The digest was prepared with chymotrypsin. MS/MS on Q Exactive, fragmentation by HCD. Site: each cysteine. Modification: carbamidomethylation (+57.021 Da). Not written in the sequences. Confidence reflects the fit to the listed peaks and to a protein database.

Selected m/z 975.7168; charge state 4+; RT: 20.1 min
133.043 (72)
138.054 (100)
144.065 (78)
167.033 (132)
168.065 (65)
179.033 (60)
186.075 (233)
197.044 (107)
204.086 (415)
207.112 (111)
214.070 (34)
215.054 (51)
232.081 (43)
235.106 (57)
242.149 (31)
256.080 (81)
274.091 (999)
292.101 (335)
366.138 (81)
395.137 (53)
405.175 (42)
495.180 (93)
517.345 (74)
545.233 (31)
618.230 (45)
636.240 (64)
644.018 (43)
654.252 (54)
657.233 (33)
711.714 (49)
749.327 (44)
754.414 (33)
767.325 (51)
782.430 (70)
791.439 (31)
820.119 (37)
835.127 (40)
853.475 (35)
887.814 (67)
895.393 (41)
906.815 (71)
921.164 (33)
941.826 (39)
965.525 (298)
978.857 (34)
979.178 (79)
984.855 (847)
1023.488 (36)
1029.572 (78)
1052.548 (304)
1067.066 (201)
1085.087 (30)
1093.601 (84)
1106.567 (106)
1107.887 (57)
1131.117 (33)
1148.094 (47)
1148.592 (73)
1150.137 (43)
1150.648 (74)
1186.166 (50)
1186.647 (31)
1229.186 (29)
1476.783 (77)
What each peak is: nothing assigned
Top hit: unknown
Precursor neutral mass: 3898.838 Da